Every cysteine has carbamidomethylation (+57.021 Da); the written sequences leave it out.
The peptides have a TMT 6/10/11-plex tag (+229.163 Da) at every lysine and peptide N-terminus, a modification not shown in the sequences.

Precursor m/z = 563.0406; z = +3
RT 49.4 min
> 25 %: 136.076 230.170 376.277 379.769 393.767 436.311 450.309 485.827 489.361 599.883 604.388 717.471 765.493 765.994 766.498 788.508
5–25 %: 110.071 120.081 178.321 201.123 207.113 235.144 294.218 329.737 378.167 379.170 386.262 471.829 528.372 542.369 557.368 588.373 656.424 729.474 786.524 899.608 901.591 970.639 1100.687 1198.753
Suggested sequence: KAQIAIDIK 99%
Molecular formula: C69[13C]12H142N15[15N]3O19 | Precursor error: -0.7 ppm | Cleavages seen: 8 of 8 | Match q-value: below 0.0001 | Source protein: Exosome RNA helicase MTR4 (MTREX, P42285) | Residues: 825-833 | Organism: Homo sapiens | Order not shown by the fragments: none
Annotation:
mz,ion
230.170,tag ion
294.218,b1(2+)
329.737,b2(2+)
376.277,y1
393.767,b3(2+)
450.309,b4(2+)
485.827,b5(2+)
489.361,y2
542.369,b6(2+)
557.368,parent-17(3+)
599.883,b7(2+)
604.388,y3
656.424,b8(2+)
717.471,y4
786.524,b3
788.508,y5
899.608,b4
901.591,y6
970.639,b5
1100.687,y8
1198.753,b7

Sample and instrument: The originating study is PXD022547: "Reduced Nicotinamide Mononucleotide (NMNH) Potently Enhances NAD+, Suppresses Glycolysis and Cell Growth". Sample organism: Homo sapiens. Proteolysis: trypsin. Acquisition: HCD on Orbitrap Fusion Lumos.